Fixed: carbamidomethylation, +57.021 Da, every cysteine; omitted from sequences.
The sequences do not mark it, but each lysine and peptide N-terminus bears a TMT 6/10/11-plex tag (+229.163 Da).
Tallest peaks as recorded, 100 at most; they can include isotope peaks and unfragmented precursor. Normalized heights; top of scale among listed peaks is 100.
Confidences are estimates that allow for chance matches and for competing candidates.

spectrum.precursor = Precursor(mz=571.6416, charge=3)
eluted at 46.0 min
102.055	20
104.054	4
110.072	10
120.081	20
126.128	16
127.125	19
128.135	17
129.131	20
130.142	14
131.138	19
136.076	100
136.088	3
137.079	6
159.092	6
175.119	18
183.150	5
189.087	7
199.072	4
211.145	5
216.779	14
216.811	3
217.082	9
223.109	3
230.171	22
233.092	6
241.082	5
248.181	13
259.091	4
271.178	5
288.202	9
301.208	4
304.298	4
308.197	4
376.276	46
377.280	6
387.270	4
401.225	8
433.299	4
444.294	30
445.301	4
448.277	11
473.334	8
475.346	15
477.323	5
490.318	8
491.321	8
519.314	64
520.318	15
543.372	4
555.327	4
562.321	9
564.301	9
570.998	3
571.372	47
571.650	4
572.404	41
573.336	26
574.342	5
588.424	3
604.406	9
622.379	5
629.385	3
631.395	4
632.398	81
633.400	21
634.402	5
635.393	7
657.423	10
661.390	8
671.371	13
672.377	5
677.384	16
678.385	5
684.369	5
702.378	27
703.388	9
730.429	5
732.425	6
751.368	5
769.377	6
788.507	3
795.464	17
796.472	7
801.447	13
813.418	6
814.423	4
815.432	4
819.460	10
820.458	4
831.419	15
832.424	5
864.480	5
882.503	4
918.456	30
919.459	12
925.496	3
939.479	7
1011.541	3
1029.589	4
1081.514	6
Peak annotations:
ion	m/z
Imm-E	102.055
Imm-F	120.081
reporter ion	126.128
reporter ion	127.125
reporter ion	128.135
reporter ion	129.131
reporter ion	130.142
reporter ion	131.138
Imm-Y	136.076
Imm-Y M+1	137.079
y1	175.119
SE-CO internal	189.087
SE-H2O internal	199.072
SE internal	217.082
cleaved tag	230.171
EE-H2O internal	241.082
EE internal	259.091
y2-NH3	271.178
y2	288.202
b1	301.208
y3	387.270
y4	444.294
y4 M+1	445.301
b2	448.277
a3	491.321
b3	519.314
b3 M+1	520.318
y5-H2O	555.327
y5	573.336
y5 M+1	574.342
a4	604.406
b4	632.398
b4 M+1	633.400
b4 M+2	634.402
y6-H2O	684.369
y6	702.378
y6 M+1	703.388
b5	795.464
b5 M+1	796.472
y7-H2O	813.418
y7-H2O M+1	814.423
y7	831.419
y7 M+1	832.424
b6-H2O	864.480
b6	882.503
y8	918.456
y8 M+1	919.459
b7	1011.541
y9	1081.514
Sequences that fit:
1. AFALYSEEEGVLR 99%
Calculated mass: 1711.8984 Da; Share of listed intensity explained: 64%; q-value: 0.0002; Species: Rattus norvegicus; Order not fixed by the main ion series: none

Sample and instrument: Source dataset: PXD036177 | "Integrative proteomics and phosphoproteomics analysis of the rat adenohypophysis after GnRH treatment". The sample material stems from Rattus norvegicus. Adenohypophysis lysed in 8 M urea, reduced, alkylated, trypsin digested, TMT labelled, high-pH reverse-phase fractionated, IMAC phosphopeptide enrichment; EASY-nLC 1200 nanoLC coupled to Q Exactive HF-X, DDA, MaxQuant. Protease used: trypsin. The experiment used HCD for fragmentation.